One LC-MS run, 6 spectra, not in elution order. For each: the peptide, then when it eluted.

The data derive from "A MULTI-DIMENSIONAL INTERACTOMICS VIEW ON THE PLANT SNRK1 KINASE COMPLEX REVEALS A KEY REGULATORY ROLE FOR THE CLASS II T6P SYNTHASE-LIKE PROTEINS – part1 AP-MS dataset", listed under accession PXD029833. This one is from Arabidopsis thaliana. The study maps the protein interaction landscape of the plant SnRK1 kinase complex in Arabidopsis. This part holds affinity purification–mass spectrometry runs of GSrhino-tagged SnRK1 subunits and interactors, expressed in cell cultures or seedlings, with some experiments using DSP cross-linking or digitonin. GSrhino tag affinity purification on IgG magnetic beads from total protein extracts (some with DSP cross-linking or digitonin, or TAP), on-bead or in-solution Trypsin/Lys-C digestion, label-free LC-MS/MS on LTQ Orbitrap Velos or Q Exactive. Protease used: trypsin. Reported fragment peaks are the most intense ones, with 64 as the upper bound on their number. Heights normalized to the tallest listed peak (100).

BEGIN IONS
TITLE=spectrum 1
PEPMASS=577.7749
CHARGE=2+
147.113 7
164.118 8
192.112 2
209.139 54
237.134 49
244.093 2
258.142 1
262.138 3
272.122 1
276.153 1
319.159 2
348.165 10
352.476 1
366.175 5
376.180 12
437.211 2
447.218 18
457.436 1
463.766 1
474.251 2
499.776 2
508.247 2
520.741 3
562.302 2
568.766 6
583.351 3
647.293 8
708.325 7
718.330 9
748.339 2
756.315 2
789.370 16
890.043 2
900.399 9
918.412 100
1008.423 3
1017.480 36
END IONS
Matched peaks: y10 = 918.412 | a2 = 209.139 | b2 = 237.134 | y11 = 1017.480 | y5 = 447.218 | y9 = 789.370 | y4 = 376.180 | b3-H2O = 348.165 | y10-H2O = 900.399 | y8 = 718.330 | y7 = 647.293 | y1 = 147.113 | b7 = 708.325 | p-H2O^2+ = 568.766 | b3 = 366.175 | b11 = 1008.423 | y2 = 262.138 | y3 = 319.159 | b4 = 437.211 | b5 = 508.247 | int(EAA) = 272.122
Call: HVEAAAEAGGDK (high)
RT (min): 19.5

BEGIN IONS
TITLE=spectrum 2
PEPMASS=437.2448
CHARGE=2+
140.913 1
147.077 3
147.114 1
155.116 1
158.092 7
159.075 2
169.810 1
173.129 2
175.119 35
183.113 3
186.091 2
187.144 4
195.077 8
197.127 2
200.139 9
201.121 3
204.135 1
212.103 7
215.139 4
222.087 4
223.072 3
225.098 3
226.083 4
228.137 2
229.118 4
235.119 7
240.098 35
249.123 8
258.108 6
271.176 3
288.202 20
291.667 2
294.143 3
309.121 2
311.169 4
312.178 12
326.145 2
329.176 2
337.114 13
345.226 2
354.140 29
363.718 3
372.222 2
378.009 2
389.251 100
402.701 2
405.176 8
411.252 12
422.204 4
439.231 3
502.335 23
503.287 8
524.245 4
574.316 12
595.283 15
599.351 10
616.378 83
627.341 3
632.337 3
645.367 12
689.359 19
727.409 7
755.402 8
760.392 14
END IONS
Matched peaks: y3 = 389.251 | y5 = 616.378 | b2-H2O = 240.098 | y1 = 175.119 | b3-H2O = 354.140 | y4 = 502.335 | y2 = 288.202 | y5-NH3 = 599.351 | int(NI-CO) = 200.139 | y6-NH3 = 727.409 | y1-NH3 = 158.092 | b2 = 258.108 | int(IT-CO) = 187.144 | int(IT) = 215.139 | y2-NH3 = 271.176 | y6-H2O^2+ = 363.718 | y3-NH3 = 372.222 | int(NI) = 228.137 | int(IT-H2O) = 197.127
Call: EQNITIR (high)
RT (min): 23.7

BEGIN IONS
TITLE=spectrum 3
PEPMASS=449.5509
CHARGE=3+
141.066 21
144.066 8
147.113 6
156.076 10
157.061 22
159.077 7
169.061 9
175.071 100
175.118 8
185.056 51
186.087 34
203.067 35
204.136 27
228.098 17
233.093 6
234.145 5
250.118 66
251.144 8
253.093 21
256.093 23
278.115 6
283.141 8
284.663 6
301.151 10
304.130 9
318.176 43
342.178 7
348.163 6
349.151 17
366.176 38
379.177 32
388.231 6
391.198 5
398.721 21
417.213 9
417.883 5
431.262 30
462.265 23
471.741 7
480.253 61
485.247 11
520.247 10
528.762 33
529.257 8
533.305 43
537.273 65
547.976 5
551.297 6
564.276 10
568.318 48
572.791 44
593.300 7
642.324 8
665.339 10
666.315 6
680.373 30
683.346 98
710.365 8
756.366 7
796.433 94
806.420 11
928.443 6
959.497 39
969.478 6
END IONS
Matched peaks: a2 = 175.071 | y6 = 683.346 | y7 = 796.433 | int(NY-CO) = 250.118 | y9^2+ = 537.273 | y8^2+ = 480.253 | b2-H2O = 185.056 | y5 = 568.318 | y10^2+ = 572.791 | y3 = 318.176 | y8 = 959.497 | int(LDH) = 366.176 | b2 = 203.067 | int(AN) = 186.087 | y9-NH3^2+ = 528.762 | y4 = 431.262 | y2 = 204.136 | b3-H2O = 256.093 | int(DH) = 253.093 | int(SA-H2O) = 141.066 | y7^2+ = 398.721 | int(ANY) = 349.151 | y10-NH3^2+ = 564.276 | y6-H2O = 665.339 | y3-NH3 = 301.151 | int(SA) = 159.077 | y6^2+ = 342.178 | y8-NH3^2+ = 471.741 | y1 = 147.113 | y5^2+ = 284.663 | y6-NH3 = 666.315 | y5-NH3 = 551.297 | int(NY) = 278.115 | int(NYL) = 391.198
Call: DSANYLDHINGK (high)
RT (min): 26.1

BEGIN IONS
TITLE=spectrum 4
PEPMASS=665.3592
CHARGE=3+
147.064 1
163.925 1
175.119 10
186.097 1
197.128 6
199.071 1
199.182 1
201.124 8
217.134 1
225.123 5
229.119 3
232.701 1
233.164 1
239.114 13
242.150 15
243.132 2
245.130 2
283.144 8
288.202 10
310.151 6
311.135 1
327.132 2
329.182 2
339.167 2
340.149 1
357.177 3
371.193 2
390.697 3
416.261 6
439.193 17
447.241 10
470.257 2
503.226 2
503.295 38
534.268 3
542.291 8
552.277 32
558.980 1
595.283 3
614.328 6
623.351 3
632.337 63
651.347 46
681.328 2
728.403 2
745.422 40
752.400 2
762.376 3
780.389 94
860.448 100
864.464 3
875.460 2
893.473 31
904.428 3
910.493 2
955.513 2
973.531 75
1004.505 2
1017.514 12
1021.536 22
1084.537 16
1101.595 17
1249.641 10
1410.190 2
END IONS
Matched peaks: y7 = 860.448 | b7 = 780.389 | y8 = 973.531 | y5 = 632.337 | b6 = 651.347 | y6 = 745.422 | y4 = 503.295 | b5 = 552.277 | b8 = 893.473 | b9 = 1021.536 | b4 = 439.193 | y9 = 1101.595 | int(LQ) = 242.150 | b2 = 239.114 | y2 = 288.202 | b8^2+ = 447.241 | b11 = 1249.641 | y1 = 175.119 | int(VE-CO) = 201.124 | y9-H2O^2+ = 542.291 | b3 = 310.151 | y5-H2O = 614.328 | y3 = 416.261 | int(EL-H2O) = 225.123 | a6 = 623.351 | b7-H2O = 762.376 | b7^2+ = 390.697 | int(VE) = 229.119 | b5-H2O = 534.268 | int(QLD) = 357.177 | int(EL) = 243.132 | b9-NH3 = 1004.505 | int(ELQ) = 371.193 | y8-H2O = 955.513 | b8-H2O = 875.460 | int(SQL) = 329.182
Call: THAELVELQLDIESQLR (high)
RT (min): 34.0

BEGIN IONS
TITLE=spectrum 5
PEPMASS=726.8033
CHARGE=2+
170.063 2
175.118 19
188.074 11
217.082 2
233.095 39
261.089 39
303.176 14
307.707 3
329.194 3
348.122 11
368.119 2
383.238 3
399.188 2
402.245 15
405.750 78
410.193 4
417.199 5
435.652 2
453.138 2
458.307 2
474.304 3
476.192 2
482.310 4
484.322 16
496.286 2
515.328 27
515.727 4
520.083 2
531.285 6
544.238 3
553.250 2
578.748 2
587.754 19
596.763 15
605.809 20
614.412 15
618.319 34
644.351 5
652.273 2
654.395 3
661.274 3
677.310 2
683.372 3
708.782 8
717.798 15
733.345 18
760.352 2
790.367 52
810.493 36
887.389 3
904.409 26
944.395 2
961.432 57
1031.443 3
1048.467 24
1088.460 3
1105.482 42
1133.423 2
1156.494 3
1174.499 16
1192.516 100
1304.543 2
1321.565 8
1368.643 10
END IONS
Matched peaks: y12 = 1192.516 | y9 = 961.432 | y7 = 790.367 | y11 = 1105.482 | b2 = 261.089 | a2 = 233.095 | y5 = 618.319 | y8 = 904.409 | y10 = 1048.467 | y1 = 175.118 | y12-H2O^2+ = 587.754 | y6 = 733.345 | y12-H2O = 1174.499 | p-H2O^2+ = 717.798 | y12^2+ = 596.763 | y3 = 402.245 | y2 = 303.176 | b3 = 348.122 | y13 = 1321.565 | y4 = 531.285 | y10-H2O^2+ = 515.727 | y11-NH3 = 1088.460 | y11-H2O^2+ = 544.238 | y8-NH3 = 887.389 | y10-NH3 = 1031.443 | y13-NH3 = 1304.543 | y9-NH3 = 944.395 | int(ES) = 217.082 | y11^2+ = 553.250 | y13-H2O^2+ = 652.273
Call: MESGSGNGDSEVQR (high)
RT (min): 20.6

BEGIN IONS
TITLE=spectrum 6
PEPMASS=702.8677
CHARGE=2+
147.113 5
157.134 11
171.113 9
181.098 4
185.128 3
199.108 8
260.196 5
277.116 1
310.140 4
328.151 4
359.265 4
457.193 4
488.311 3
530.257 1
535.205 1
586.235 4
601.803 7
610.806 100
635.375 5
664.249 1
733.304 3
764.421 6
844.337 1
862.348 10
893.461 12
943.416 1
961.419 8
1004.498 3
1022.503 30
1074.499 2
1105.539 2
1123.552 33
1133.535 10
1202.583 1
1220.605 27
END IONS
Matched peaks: y10^2+ = 610.806 | y9 = 1123.552 | y8 = 1022.503 | y10 = 1220.605 | y7 = 893.461 | a2 = 157.134 | int(PT-CO) = 171.113 | int(PT) = 199.108 | y10-H2O^2+ = 601.803 | y6 = 764.421 | y2 = 260.196 | y1 = 147.113 | y5 = 635.375 | int(PTEEE) = 586.235 | int(PTE-H2O) = 310.140 | int(PTEE) = 457.193 | int(PTE) = 328.151 | int(PT-H2O) = 181.098 | y3 = 359.265 | y4 = 488.311 | int(PTEEEF) = 733.304 | y8-H2O = 1004.498 | b2 = 185.128 | y9-H2O = 1105.539 | int(EEEF) = 535.205
Call: ALPTEEEFEVLK (high)
RT (min): 31.9